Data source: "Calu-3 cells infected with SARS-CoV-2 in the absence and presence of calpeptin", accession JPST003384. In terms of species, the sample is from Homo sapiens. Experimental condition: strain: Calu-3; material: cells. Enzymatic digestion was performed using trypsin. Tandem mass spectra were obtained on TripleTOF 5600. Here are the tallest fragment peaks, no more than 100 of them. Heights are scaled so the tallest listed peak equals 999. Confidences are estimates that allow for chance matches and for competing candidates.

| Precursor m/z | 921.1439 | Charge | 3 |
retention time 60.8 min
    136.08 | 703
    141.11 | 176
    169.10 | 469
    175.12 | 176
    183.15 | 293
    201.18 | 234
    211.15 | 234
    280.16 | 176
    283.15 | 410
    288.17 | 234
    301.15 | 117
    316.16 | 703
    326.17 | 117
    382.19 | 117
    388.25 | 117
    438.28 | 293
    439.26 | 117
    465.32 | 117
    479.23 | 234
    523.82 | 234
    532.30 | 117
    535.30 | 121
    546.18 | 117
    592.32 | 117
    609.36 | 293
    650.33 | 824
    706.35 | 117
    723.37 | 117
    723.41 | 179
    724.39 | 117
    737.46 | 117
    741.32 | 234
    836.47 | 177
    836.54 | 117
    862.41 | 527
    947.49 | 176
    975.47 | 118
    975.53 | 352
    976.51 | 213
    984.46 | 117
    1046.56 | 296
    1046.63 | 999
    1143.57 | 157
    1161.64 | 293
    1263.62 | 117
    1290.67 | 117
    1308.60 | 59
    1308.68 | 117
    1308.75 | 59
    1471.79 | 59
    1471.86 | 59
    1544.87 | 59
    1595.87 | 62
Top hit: (+304.21)-TEDPDLPAFYFDPLINPISHR
Reliability: high
Mods: an iTRAQ 8-plex tag on the N-terminus; Precursor mass error: +1.2 ppm
Identified fragments: 136.08: Y immonium, 175.12: y1, 316.16: internal PAF, 326.17: internal PDL, 382.19: y3-NH3, 439.26: internal DPLI, 479.23: internal PAFY, 535.30: b2, 592.32: y5-NH3, 650.33: b3, 741.32: internal PAFYFD, 836.47: y7, 862.41: b5, 1143.57: b8, 1161.64: y10, 1290.67: b9, 1471.79: y12